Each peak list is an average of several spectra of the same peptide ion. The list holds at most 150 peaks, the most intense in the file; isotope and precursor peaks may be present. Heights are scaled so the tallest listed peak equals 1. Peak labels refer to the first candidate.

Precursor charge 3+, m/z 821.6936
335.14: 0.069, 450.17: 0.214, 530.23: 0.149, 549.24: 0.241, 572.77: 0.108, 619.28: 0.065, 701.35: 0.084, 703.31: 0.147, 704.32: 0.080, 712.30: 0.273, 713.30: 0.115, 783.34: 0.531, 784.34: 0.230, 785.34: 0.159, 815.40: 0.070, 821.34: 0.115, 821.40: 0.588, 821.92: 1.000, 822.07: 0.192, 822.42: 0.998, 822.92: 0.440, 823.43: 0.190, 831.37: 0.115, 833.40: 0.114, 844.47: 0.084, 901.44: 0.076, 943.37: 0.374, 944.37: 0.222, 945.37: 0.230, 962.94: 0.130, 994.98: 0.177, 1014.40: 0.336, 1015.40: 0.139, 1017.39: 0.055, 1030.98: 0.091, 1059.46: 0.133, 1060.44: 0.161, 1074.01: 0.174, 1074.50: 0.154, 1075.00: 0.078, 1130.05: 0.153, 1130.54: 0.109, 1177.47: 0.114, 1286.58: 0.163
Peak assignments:
783.34  y6
943.37  y7
1014.40  y8
712.30  y5
549.24  y4
945.37  y7 2nd isotope
784.34  y6 isotope
944.37  y7 isotope
450.17  y3
1286.58  b13
785.34  y6 2nd isotope
703.31  b8
1015.40  y8 isotope
1059.46  b11
713.30  y5 isotope
831.37  b9
1177.47  y9
704.32  b8 isotope
335.14  y2
ID: SGASATDLQNNINYAC[+57.0215]AYVDC[+57.0215]R (prob. 99%)
Modified residues: carbamidomethylation on C16 and carbamidomethylation on C21
Theoretical neutral mass: 2462.0591 Da
Share of listed intensity explained: 41%
Order not fixed by the main ion series: S1-L8, I12-N13, C21-R22

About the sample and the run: Organism(s): Zea mays. For these spectra the fragmentation method was CID.